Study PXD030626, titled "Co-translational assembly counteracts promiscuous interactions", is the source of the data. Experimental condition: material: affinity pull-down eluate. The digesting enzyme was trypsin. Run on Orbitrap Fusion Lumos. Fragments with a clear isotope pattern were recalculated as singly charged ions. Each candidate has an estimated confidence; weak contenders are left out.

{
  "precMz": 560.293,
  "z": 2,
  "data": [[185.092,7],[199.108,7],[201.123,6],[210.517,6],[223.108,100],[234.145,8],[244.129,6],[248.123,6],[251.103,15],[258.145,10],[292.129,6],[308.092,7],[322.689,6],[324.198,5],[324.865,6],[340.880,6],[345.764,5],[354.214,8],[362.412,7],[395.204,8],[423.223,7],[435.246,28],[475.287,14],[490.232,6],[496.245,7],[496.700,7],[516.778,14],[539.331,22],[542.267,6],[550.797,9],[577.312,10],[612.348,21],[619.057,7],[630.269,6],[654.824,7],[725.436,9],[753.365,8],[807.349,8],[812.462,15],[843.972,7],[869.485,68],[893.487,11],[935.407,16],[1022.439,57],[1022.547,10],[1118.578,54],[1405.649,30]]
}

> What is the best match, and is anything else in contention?
SYGSLHSLQK
Confidence in the match: 99%
Lower-ranked matches: none close

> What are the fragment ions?
y4 475.287, y5 612.348, y6 725.436, y7 812.462, y8 869.485, y8++ 435.246, y9++ 516.778, b2 251.103, y2-NH3 258.145, y6-H2O++ 354.214, b5-H2O 490.232, a2 223.108, int(SL) 201.123, int(GSLH) 395.204

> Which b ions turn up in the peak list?
b2.